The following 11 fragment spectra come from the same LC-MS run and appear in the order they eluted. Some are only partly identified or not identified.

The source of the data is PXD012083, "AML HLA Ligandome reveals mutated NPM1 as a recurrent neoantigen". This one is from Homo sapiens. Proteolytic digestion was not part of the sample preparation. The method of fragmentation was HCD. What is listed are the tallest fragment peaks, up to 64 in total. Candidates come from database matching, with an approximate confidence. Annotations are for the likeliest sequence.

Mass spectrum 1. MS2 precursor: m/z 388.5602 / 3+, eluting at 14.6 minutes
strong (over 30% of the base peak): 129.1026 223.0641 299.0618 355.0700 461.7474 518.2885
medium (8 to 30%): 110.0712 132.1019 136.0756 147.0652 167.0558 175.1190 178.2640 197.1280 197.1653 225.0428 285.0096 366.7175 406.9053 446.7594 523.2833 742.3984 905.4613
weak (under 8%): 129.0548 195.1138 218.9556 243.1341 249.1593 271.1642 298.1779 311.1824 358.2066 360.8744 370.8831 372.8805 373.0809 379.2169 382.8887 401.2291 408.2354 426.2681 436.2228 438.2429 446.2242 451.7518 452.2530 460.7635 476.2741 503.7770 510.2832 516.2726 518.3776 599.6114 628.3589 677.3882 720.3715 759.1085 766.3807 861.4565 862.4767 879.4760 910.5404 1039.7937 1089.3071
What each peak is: none made
Proposed sequence: no confident match

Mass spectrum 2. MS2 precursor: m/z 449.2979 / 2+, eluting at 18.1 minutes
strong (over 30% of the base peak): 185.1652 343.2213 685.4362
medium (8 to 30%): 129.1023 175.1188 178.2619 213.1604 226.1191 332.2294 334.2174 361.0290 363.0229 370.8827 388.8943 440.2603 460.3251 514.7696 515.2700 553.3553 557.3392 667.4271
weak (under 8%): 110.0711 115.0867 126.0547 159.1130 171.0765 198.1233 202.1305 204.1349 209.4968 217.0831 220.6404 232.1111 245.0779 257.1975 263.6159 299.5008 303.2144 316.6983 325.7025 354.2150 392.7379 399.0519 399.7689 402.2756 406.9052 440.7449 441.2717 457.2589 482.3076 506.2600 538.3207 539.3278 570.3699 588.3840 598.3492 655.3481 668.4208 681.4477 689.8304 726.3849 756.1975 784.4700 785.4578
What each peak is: 204.1349 is y2; 332.2294 is y3; 460.3251 is y4; 588.3840 is y5; 685.4362 is y6; 343.2213 is y6^2+; 399.7689 is y7^2+; 213.1604 is b2; 129.1023 is y1-H2O; 185.1652 is a2; 198.1233 is int PQ-CO; 226.1191 is int PQ; 257.1975 is int KK; 354.2150 is int PQK; 482.3076 is int PQKK; 539.3278 is int PQKKG
Proposed sequence: VIPQKKGK - firm
Mass error: +0.6 ppm | Intensity explained: 54% | Order not shown by the fragments: G7-K8

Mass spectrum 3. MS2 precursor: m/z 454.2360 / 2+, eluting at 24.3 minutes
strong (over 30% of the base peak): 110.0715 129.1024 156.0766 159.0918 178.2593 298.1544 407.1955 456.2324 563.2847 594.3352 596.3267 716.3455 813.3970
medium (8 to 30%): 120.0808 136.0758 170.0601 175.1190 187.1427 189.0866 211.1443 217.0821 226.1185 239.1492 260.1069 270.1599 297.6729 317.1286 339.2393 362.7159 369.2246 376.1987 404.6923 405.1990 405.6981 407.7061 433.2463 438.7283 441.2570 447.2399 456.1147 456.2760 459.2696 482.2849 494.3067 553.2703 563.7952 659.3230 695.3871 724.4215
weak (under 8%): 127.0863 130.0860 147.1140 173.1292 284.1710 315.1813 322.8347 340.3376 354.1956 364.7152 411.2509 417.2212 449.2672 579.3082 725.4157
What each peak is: none made
Proposed sequence: unknown

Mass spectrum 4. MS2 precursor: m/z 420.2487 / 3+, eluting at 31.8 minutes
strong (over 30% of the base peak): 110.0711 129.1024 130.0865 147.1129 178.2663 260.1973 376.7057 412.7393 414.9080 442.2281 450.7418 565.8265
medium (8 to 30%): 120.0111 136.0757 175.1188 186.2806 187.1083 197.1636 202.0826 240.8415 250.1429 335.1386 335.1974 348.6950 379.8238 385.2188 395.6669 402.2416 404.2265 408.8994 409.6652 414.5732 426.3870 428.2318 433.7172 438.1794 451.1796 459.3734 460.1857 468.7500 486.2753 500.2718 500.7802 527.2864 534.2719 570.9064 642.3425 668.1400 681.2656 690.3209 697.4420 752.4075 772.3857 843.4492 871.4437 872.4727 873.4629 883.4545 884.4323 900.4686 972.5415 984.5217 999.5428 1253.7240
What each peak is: 147.1129 is y1; 260.1973 is y2; 565.8265 is y9^2+; 385.2188 is b6^2+; 900.4686 is b7; 450.7418 is b7^2+; 999.5428 is b8; 500.2718 is b8^2+; 129.1024 is y1-H2O; 130.0865 is y1-NH3; 843.4492 is y7-H2O; 752.4075 is b6-NH3; 376.7057 is b6-NH3^2+; 883.4545 is b7-NH3; 442.2281 is b7-NH3^2+; 872.4727 is a7; 414.5732 is precursor-NH3^3+; 414.9080 is precursor-NH3^3+ 13C
Proposed sequence: KLRQENMVLK - good
Mass error: +1.2 ppm | Intensity explained: 46% | Order not shown by the fragments: L2-N6

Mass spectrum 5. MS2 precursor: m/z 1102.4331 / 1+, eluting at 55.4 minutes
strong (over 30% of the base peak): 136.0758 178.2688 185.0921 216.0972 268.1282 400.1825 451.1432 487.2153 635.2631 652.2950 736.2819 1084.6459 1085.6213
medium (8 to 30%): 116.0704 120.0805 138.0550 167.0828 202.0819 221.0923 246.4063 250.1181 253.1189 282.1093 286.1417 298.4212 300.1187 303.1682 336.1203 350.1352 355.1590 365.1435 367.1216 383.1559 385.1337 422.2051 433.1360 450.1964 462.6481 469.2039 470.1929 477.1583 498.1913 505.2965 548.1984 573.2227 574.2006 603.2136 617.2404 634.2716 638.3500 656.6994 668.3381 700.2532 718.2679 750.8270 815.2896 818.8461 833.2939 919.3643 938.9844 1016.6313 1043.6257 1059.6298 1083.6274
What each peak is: 253.1189 is y2; 652.2950 is y6; 221.0923 is b2; 336.1203 is b3; 451.1432 is b4; 548.1984 is b5; 736.2819 is b7; 450.1964 is y4-H2O; 635.2631 is y6-NH3; 718.2679 is b7-H2O; 833.2939 is b8-NH3; 268.1282 is int PST-H2O; 282.1093 is int DPS-H2O; 286.1417 is int PST; 300.1187 is int DPS; 385.1337 is int GDDP; 400.1825 is int PSTN; 487.2153 is int PSTNS; 120.0805 is imm(F); 136.0758 is imm(Y)
Proposed sequence: YGDDPSTNSF - good
Mass error: +0.7 ppm | Intensity explained: 46% | Order not shown by the fragments: Y1-G2, S6-T7, S9-F10

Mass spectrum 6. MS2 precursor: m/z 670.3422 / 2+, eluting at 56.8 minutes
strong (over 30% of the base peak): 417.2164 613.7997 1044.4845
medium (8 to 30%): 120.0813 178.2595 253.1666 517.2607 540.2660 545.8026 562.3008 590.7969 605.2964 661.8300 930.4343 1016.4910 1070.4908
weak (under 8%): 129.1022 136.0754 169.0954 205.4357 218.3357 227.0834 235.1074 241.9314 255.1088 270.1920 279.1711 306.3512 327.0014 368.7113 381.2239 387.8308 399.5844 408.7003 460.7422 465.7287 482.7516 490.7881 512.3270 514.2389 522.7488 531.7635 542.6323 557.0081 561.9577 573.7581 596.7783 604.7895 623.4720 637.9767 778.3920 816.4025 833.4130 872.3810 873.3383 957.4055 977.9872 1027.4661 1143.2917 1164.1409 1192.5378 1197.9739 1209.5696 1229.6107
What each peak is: 279.1711 is y2; 778.3920 is y6; 1070.4908 is y8; 613.7997 is y9^2+; 270.1920 is b2; 562.3008 is b4; 417.2164 is b6^2+; 604.7895 is b9^2+; 1209.5696 is y9-NH3; 253.1666 is b2-NH3; 816.4025 is b6-NH3; 408.7003 is b6-NH3^2+; 930.4343 is b7-NH3; 465.7287 is b7-NH3^2+; 1044.4845 is b8-NH3; 522.7488 is b8-NH3^2+; 661.8300 is precursor-NH3^2+; 120.0813 is imm(F); 136.0754 is imm(Y); 605.2964 is b9^2+ 13C
Proposed sequence: IRYERDNNFL - good
Mass error: +1.3 ppm | Intensity explained: 56% | Order not shown by the fragments: Y3-E4, R5-D6

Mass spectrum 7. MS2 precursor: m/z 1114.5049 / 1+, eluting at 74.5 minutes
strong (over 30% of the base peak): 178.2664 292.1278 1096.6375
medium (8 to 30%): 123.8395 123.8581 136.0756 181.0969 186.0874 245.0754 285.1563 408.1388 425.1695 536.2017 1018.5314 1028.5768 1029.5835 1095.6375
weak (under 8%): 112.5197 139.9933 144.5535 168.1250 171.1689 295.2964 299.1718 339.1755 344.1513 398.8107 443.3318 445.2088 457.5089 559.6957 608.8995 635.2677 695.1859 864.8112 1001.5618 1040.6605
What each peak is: 245.0754 is b2; 408.1388 is b3; 536.2017 is b4; 635.2677 is b5; 136.0756 is imm(Y)
Proposed sequence: DEYQVGQLY - good
Mass error: -0.2 ppm | Intensity explained: 17% | Order not shown by the fragments: D1-E2, G6-Y9

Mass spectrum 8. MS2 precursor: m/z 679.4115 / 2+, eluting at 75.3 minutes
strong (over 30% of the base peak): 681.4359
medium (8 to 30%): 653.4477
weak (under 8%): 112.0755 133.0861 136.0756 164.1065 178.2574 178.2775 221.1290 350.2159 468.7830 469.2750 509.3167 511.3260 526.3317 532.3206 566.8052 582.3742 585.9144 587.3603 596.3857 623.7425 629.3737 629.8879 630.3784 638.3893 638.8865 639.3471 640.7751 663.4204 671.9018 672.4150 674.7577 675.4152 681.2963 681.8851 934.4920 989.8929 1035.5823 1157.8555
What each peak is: none made
Proposed sequence: not identified

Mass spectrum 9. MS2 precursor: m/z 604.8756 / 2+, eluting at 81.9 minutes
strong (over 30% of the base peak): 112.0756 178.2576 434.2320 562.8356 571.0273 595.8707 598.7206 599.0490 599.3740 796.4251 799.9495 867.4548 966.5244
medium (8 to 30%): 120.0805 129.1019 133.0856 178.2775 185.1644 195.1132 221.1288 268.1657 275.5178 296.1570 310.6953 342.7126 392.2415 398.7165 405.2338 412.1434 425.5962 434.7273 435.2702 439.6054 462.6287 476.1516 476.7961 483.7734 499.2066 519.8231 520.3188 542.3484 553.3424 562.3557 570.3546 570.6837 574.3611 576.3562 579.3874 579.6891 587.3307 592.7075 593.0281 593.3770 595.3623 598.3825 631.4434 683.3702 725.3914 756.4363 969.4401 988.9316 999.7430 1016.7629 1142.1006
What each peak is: none made
Proposed sequence: no confident match

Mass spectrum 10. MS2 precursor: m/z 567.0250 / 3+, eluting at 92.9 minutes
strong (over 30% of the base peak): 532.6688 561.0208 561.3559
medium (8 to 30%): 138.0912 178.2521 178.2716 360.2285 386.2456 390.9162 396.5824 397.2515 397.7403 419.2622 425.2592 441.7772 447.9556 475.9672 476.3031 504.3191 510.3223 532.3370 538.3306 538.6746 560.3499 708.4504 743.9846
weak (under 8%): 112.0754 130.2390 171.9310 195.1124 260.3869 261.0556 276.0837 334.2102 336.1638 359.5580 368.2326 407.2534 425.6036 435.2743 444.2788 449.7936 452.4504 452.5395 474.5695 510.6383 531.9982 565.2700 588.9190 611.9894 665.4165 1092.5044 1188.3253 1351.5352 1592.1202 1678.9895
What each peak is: none made
Proposed sequence: unknown

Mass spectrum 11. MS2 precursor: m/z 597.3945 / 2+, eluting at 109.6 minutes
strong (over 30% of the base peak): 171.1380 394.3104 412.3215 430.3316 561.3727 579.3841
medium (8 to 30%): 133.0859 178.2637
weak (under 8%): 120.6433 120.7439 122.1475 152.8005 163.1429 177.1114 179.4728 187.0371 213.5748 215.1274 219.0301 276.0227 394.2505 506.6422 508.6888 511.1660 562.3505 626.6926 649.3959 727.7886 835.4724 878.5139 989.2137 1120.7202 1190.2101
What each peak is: none made
Proposed sequence: unassigned